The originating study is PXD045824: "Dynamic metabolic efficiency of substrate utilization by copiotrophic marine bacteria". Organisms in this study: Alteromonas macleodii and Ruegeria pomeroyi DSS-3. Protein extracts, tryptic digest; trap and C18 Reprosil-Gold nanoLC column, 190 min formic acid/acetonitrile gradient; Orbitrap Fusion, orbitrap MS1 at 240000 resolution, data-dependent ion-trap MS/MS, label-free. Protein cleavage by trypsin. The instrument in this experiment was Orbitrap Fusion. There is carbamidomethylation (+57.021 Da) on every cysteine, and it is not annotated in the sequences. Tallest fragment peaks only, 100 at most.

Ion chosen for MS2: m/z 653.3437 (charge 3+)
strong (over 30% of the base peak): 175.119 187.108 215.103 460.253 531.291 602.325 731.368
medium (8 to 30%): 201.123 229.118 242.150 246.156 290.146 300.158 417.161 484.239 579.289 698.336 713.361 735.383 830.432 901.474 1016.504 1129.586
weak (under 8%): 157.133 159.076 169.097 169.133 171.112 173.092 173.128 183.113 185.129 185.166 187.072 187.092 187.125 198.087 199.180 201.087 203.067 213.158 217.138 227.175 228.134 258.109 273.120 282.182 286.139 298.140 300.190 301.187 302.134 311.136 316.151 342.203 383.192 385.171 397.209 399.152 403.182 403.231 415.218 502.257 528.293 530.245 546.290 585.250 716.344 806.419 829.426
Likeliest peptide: DVSDLSVLLDAVEAAGLDR (prob. 90%)
Modifications: none
Error: +4.5 ppm
Matched intensity: 82%
Backbone bonds with an ion: 16 of 18
Protein: Thioredoxin domain protein, DsbA family (SPO1390, Q5LTM3)
Location: 138-156
Taxon: Ruegeria pomeroyi
Observed mass: 1957.009 Da
Matched peaks:
y1	175.12
y2	290.15
y3	403.23
y4	460.25
y5	531.29
y6	602.33
y7	731.37
y8	830.43
y9	901.47
y10	1016.50
y11	1129.59
b2	215.10
b3	302.13
b4	417.16
b5	530.25
b7	716.34
b8	829.43
y2-NH3	273.12
y7-H2O	713.36
b4-H2O	399.15
b7-H2O	698.34
a2	187.11
DA-CO internal	159.08
AV internal	171.11
EA-CO internal	173.09
LS-CO internal	173.13
LS-H2O internal	183.11
VL-CO internal	185.17
DA internal	187.07
LL-CO internal	199.18
EA internal	201.09
LS internal	201.12
SD internal	203.07
VL internal	213.16
LL internal	227.18
DL internal	229.12
AGL internal	242.15
LSV-H2O internal	282.18
DAV internal	286.14
SDL-H2O internal	298.14
LSV internal	300.19
SDL internal	316.15
LLD internal	342.20
SDLS internal	403.18
VSDL internal	415.22